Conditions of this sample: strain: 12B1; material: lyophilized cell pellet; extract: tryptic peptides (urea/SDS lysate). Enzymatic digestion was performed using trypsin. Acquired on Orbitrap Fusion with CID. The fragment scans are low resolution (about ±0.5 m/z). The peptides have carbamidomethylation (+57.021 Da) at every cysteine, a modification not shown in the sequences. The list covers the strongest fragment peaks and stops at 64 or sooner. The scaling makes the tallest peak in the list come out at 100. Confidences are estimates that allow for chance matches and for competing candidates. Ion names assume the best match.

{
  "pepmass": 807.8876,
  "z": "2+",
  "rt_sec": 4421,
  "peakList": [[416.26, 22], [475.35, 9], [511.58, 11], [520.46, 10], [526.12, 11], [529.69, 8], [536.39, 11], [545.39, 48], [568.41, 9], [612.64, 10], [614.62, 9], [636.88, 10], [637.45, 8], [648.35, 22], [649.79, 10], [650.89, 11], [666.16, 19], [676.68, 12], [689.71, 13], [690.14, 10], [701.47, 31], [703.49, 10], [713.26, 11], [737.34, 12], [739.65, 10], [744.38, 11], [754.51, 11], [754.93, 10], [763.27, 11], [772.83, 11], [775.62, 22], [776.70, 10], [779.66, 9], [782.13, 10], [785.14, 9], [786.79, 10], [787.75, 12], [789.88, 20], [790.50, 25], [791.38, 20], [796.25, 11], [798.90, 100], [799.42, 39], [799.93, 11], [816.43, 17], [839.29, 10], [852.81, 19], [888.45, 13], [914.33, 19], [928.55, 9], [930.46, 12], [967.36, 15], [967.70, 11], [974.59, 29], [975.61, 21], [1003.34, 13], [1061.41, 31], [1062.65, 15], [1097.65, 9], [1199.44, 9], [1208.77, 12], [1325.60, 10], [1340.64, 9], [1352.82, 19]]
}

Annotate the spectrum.
y3 416.26
y4 545.39
y6 701.47
y7 816.43
y9 974.59
y10 1061.41
y11 1208.77
y12²⁺ 648.35
y13 1352.82
b9 914.33
b12 1199.44
b5-H2O 536.39
p-H2O²⁺ 798.90
y9+i 975.61

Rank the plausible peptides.
1) YVGSFSGTDGVELQR	confident, 99%